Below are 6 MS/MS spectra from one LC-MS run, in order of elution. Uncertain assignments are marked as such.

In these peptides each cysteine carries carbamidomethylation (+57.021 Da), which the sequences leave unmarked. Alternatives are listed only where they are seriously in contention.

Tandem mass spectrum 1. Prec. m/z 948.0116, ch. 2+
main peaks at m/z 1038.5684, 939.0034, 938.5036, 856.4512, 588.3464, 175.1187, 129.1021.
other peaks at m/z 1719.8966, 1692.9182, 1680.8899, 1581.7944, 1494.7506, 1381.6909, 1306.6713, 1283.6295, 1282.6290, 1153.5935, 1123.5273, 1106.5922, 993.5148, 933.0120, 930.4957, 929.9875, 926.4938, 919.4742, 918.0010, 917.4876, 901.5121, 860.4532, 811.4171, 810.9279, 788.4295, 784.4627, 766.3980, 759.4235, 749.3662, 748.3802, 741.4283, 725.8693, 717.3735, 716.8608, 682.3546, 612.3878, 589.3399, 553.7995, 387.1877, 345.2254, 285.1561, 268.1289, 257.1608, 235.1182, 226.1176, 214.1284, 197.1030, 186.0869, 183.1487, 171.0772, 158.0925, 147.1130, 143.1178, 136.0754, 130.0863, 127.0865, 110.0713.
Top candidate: GRVSLVEDHIAEGSVAVR as its M+1 isotope (very strong, 99%)
Bond coverage: 14 of 17
Marked peaks:
- y1+, 175.1187
- y3+, 345.2254
- y6+, 588.3464
- y8+, 788.4295
- y9+, 901.5121
- y10+, 1038.5684
- y11+, 1153.5935
- y12+, 1282.6290
- y13+, 1381.6909
- y15+, 1581.7944
- y16+, 1680.8899
- b2+, 214.1284
- b6+, 612.3878
- b7+, 741.4283
- b8+, 856.4512
- b9+, 993.5148
- b10+, 1106.5922
- b10++, 553.7995
- b12+, 1306.6713
- b13++, 682.3546
- b14++, 725.8693
- b16++, 810.9279
- b17+, 1719.8966
- b17++, 860.4532
- y1-NH3+, 158.0925
- y2-NH3+, 257.1608
- b2-NH3+, 197.1030
- b14-H2O++, 716.8608
- b15-H2O++, 766.3980
- p-H2O++, 938.5036
- p-NH3++, 939.0034
- H immonium, 110.0713
- y12+ iso1, 1283.6295

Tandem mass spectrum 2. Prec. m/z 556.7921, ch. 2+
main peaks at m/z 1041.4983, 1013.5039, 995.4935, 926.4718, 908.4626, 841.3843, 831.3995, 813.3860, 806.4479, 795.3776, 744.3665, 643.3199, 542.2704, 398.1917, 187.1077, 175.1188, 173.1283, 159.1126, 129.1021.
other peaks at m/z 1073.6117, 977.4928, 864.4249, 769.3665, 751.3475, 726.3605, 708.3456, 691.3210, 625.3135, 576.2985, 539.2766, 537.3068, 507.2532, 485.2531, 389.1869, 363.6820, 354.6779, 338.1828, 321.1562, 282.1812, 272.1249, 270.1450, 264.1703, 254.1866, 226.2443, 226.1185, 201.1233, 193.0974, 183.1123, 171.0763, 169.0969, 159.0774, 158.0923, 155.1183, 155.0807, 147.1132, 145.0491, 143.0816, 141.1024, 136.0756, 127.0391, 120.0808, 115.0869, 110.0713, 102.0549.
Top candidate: VSLS(-h2o)TTGFYR (weak, 40%) or VSLST(-h2o)TGFYR (very weak, 10%)
These differ only in where the modification sits.
Marked peaks (first sequence):
- y1+, 175.1188
- y2+, 338.1828
- y3+, 485.2531
- y4+, 542.2704
- y5+, 643.3199
- y6+, 744.3665
- y7+, 813.3860
- y8+, 926.4718
- y9+, 1013.5039
- y9++, 507.2532
- b2+, 187.1077
- y1-NH3+, 158.0923
- y2-NH3+, 321.1562
- y5-H2O+, 625.3135
- y6-H2O+, 726.3605
- y6-H2O++, 363.6820
- y7-H2O+, 795.3776
- y7-H2O++, 398.1917
- y8-H2O+, 908.4626
- y9-H2O+, 995.4935
- b2-H2O+, 169.0969
- b3-H2O+, 282.1812
- a2+, 159.1126
- int S(-h2o)T-CO, 143.0816
- int LS(-h2o)-CO, 155.1183
- int TG, 159.0774
- int S(-h2o)T, 171.0763
- int SL-CO, 173.1283
- int LS(-h2o), 183.1123
- int SL, 201.1233
- int SLS(-h2o), 270.1450
- int S(-h2o)TT, 272.1249
- F immonium, 120.0808
- Y immonium, 136.0756

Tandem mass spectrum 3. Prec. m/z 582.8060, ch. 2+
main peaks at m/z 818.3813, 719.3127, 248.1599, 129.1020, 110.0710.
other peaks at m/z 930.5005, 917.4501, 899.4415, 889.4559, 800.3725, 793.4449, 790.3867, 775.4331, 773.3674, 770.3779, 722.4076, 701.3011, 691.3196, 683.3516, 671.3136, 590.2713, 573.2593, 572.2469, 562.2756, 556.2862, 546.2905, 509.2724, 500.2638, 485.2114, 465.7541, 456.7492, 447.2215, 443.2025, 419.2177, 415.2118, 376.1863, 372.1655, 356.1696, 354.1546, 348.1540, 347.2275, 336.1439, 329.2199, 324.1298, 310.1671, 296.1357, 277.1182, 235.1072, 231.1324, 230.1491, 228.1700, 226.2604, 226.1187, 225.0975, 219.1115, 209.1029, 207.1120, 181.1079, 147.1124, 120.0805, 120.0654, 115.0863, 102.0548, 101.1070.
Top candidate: FSHAFEVVKT (very strong, 99%)
Bond coverage: 9 of 9
Marked peaks:
- y1+, 120.0654
- y2+, 248.1599
- y3+, 347.2275
- y6+, 722.4076
- y7+, 793.4449
- y8+, 930.5005
- y8++, 465.7541
- y9++, 509.2724
- b2+, 235.1072
- b3+, 372.1655
- b4+, 443.2025
- b5+, 590.2713
- b6+, 719.3127
- b7+, 818.3813
- b8+, 917.4501
- y1-H2O+, 102.0548
- y2-H2O+, 230.1491
- y2-NH3+, 231.1324
- y3-H2O+, 329.2199
- y7-H2O+, 775.4331
- y8-H2O++, 456.7492
- y9-H2O++, 500.2638
- b3-H2O+, 354.1546
- b6-H2O+, 701.3011
- b7-H2O+, 800.3725
- b8-H2O+, 899.4415
- a2+, 207.1120
- a5+, 562.2756
- a6+, 691.3196
- a7+, 790.3867
- a8+, 889.4559
- int HA-CO, 181.1079
- int HA, 209.1029
- int AF, 219.1115
- int SH, 225.0975
- int VK, 228.1700
- int FE, 277.1182
- int SHA, 296.1357
- int AFE, 348.1540
- int HAF, 356.1696
- int FEV, 376.1863
- int AFEV, 447.2215
- int HAFE, 485.2114
- K immonium, 101.1070
- H immonium, 110.0710
- F immonium, 120.0805

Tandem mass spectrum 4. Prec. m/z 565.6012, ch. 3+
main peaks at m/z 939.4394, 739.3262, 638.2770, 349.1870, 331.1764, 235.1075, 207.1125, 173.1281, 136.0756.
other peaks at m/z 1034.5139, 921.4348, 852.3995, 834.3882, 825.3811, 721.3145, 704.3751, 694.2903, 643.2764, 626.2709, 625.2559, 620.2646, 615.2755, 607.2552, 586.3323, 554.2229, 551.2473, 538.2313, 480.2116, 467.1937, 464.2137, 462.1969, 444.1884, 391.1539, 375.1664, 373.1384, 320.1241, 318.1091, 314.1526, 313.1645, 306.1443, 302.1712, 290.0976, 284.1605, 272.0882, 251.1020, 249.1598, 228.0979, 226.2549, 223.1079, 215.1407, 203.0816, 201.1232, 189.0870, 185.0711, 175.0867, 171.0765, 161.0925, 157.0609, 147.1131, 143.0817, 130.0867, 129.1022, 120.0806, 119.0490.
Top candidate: YAASSYLSLTSSDW(ox)K (strong, 90%)
Bond coverage: 12 of 14
Marked peaks:
- y1+, 147.1131
- y2+, 349.1870
- y3+, 464.2137
- y4+, 551.2473
- y5+, 638.2770
- y6+, 739.3262
- y7+, 852.3995
- y8+, 939.4394
- b2+, 235.1075
- b3+, 306.1443
- b5+, 480.2116
- b6+, 643.2764
- y1-H2O+, 129.1022
- y1-NH3+, 130.0867
- y2-H2O+, 331.1764
- y5-H2O+, 620.2646
- y6-H2O+, 721.3145
- y7-H2O+, 834.3882
- y8-H2O+, 921.4348
- y9-H2O+, 1034.5139
- b4-H2O+, 375.1664
- b5-H2O+, 462.1969
- b6-H2O+, 625.2559
- b8-H2O+, 825.3811
- a2+, 207.1125
- a6+, 615.2755
- int AA, 143.0817
- int TS-CO, 161.0925
- int TS-H2O, 171.0765
- int LS-CO, 173.1281
- int TS, 189.0870
- int LS, 201.1232
- int LT, 215.1407
- int SY-CO, 223.1079
- int SY, 251.1020
- int SSD-H2O, 272.0882
- int SLT-H2O, 284.1605
- int SSD, 290.0976
- int SLT, 302.1712
- int DW(ox), 318.1091
- Y immonium, 136.0756

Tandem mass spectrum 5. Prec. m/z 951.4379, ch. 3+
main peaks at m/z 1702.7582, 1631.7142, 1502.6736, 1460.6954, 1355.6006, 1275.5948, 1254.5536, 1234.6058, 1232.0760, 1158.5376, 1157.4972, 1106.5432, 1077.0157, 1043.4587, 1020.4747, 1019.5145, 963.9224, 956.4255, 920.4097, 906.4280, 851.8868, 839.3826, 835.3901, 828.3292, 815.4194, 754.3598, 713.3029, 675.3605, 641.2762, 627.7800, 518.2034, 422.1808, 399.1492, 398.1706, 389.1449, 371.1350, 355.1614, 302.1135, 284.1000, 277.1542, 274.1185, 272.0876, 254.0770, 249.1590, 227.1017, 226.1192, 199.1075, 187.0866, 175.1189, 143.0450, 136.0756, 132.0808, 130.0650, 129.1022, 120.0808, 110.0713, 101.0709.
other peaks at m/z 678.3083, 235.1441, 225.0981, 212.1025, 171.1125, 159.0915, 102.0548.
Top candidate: DWSFYLLSHAEFTPNSKDQYSCR as its M+1 isotope (strong, 90%)
Bond coverage: 19 of 22
Marked peaks:
- y1+, 175.1189
- y3+, 422.1808
- y5+, 713.3029
- y6+, 828.3292
- y7+, 956.4255
- y8+, 1043.4587
- y9+, 1157.4972
- y10+, 1254.5536
- y10++, 627.7800
- y11+, 1355.6006
- y11++, 678.3083
- y12+, 1502.6736
- y13+, 1631.7142
- y14+, 1702.7582
- y14++, 851.8868
- y15++, 920.4097
- y16++, 963.9224
- y17++, 1020.4747
- y18++, 1077.0157
- y19++, 1158.5376
- y20++, 1232.0760
- y21++, 1275.5948
- b2+, 302.1135
- b3+, 389.1449
- b2-H2O+, 284.1000
- b3-H2O+, 371.1350
- b4-H2O+, 518.2034
- a2+, 274.1185
- int TP-CO, 171.1125
- int TP, 199.1075
- int PN, 212.1025
- int SH, 225.0981
- int YL-CO, 249.1590
- int YL, 277.1542
- int SFY, 398.1706
- Q immonium, 101.0709
- E immonium, 102.0548
- H immonium, 110.0713
- F immonium, 120.0808
- Y immonium, 136.0756
- W immonium, 159.0915

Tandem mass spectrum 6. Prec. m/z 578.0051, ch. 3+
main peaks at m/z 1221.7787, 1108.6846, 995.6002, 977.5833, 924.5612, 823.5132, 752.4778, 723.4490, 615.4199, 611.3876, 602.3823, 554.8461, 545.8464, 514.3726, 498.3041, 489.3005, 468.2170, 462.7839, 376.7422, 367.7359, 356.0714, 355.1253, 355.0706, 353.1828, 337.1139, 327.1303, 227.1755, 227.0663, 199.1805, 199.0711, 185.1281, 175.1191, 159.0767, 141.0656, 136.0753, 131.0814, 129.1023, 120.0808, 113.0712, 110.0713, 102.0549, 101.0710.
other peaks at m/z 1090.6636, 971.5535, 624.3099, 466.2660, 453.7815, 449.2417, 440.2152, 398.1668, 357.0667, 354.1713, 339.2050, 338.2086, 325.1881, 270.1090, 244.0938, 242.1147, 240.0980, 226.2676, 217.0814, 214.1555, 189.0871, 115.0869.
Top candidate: ASE(-h2o)QILLATAHTLLLR (moderate, 70%) or AS(-h2o)EQILLATAHTLLLR (very weak, 15%)
These differ only in where the modification sits.
Marked peaks (first sequence):
- y1+, 175.1191
- y4+, 514.3726
- y5+, 615.4199
- y6+, 752.4778
- y6++, 376.7422
- y7+, 823.5132
- y8+, 924.5612
- y8++, 462.7839
- y9+, 995.6002
- y9++, 498.3041
- y10+, 1108.6846
- y10++, 554.8461
- y11+, 1221.7787
- y11++, 611.3876
- b2+, 159.0767
- b3+, 270.1090
- b4+, 398.1668
- y6-H2O++, 367.7359
- y8-H2O++, 453.7815
- y9-H2O+, 977.5833
- y9-H2O++, 489.3005
- y10-H2O++, 545.8464
- y11-H2O++, 602.3823
- y13-NH3++, 723.4490
- b2-H2O+, 141.0656
- a2+, 131.0814
- a3+, 242.1147
- int LA, 185.1281
- int SE(-h2o), 199.0711
- int IL-CO, 199.1805
- int IL, 227.1755
- int E(-h2o)Q, 240.0980
- int SE(-h2o)Q, 327.1303
- int E(-h2o)QI, 353.1828
- int SE(-h2o)QI, 440.2152
- int E(-h2o)QIL, 466.2660
- Q immonium, 101.0710
- H immonium, 110.0713

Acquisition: Enzyme used for proteolysis: trypsin. Which instrument? Orbitrap Exploris 480.